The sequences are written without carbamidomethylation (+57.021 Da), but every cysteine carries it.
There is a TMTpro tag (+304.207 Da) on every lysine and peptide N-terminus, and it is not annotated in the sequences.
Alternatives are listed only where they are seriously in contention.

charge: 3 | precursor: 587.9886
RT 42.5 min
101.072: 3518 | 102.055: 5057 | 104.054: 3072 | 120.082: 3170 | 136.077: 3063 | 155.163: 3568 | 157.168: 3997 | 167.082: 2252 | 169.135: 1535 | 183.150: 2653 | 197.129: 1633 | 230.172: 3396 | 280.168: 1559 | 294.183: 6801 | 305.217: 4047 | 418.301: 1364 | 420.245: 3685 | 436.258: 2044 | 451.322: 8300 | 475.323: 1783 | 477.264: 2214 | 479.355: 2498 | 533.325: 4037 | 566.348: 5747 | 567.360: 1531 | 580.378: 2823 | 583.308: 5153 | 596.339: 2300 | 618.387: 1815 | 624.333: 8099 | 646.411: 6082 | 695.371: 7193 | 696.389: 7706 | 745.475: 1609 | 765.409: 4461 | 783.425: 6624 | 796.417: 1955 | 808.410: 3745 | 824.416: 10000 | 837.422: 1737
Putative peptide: DGFAELQMDK
Assignment confidence: fairly confident
Elemental formula: C65[13C]14H126N14[15N]4O24S
Monoisotopic mass: 1760.9264 Da
Error: +10.0 ppm
Matched intensity: 44%
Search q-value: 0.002
Source protein: Plexin-C1 (Plxnc1, Q9QZC2)
Residues: 1000-1009
Measured neutral mass: 1760.944 Da
Assigned peaks: [(101.072, "immonium Q"), (102.055, "immonium E"), (104.054, "immonium M"), (120.082, "immonium F"), (305.217, "cleaved tag"), (420.245, "b1"), (451.322, "y1"), (477.264, "b2"), (566.348, "y2"), (596.339, "a3"), (624.333, "b3"), (695.371, "b4"), (796.417, "a5"), (824.416, "b5")]

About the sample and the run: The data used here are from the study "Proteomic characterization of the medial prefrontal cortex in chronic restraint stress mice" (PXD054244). The sample was taken from Mus musculus. Chronic restraint stress was used to model depression in mice, and proteins of the medial prefrontal cortex were compared between stressed and control mice by TMT-labelled quantitative proteomics. Differential proteins were analysed for functional enrichment, pointing to synaptic function, autophagy and Wnt2b/beta-catenin signalling. Experimental condition: material: medial prefrontal cortex. The sample was digested using trypsin. Acquired on Orbitrap Fusion Lumos.